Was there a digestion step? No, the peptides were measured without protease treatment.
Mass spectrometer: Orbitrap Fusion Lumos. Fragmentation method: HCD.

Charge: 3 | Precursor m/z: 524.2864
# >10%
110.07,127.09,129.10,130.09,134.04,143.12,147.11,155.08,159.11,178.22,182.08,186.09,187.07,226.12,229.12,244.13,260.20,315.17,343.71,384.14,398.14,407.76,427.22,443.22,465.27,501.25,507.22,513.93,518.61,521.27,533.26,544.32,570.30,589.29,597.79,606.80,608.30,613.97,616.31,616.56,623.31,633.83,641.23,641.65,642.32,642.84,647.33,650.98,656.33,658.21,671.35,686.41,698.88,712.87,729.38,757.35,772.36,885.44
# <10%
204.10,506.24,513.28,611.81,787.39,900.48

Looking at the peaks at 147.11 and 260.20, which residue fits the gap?
The gap equals 113.09 and corresponds to leucine or isoleucine (L/I), which has a residue mass of 113.08.

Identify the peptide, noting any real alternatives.
IQREDDKPETVIK
Chance of being right: 0.99

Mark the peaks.
686.41 = y6, 642.32 = b5, 129.10 = y1-H2O, 757.35 = b6, 885.44 = b7, 343.71 = y6(2+), 147.11 = y1, 465.27 = y8(2+), 656.33 = b11(2+), 130.09 = y1-NH3, 443.22 = b7(2+), 427.22 = int PETV, 606.80 = b10(2+), 518.61 = p-NH3(3+), 647.33 = b11-H2O(2+), 260.20 = y2, 712.87 = b12(2+), 729.38 = y12(2+), 597.79 = b10-H2O(2+), 407.76 = y7(2+), 244.13 = int DK

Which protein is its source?
GTP:AMP phosphotransferase AK3, mitochondrial (AK3, Q9UIJ7), residues 159 to 171.

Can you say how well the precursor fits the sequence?
The expected m/z is 524.2860, making the error +0.7 ppm.

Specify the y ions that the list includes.
y1, y2, y6, y7, y8 and y12.